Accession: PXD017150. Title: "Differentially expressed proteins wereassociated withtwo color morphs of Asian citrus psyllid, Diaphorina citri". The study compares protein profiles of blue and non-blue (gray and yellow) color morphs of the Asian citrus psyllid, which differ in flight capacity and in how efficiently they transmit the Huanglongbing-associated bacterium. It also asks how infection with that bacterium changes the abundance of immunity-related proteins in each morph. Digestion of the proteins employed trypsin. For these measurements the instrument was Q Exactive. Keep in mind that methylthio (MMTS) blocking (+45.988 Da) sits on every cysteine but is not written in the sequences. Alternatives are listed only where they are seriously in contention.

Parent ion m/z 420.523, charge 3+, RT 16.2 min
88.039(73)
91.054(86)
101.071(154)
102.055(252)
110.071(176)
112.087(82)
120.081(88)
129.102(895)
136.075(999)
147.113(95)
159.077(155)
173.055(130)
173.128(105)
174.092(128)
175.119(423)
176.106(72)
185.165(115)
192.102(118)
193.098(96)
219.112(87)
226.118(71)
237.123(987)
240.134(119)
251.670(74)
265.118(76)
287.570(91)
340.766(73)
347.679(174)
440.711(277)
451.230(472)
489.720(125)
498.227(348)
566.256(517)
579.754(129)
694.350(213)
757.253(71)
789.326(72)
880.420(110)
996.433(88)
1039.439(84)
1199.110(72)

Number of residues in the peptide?
Length: 10 residues.

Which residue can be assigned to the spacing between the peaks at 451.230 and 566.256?
Taking the difference yields 115.026, in agreement with aspartate (D), residue mass 115.027.

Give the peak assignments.
mz,ion
136.075,immonium Y
237.123,a2+
566.256,y4+
451.230,y3+
175.119,y1+
498.227,y8++
440.711,y7++
102.055,immonium E
694.350,y5+
347.679,y5++
173.055,int(DG)
579.754,y9++
880.420,y7+
120.081,immonium F
112.087,immonium R-NH3
265.118,b2+
88.039,immonium D
226.118,y3++

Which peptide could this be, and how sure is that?
#1 TYDGEKDFER - confident

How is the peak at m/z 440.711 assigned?
The identity of the m/z 440.711 peak is y7++: the last 7 residues (GEKDFER), charge 2+.

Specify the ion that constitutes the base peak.
m/z 136.075 = immonium Y; the immonium ion of tyrosine.

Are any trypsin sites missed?
1 left uncut: after K6.

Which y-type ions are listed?
y1, y3, y4, y5, y7, y8 and y9.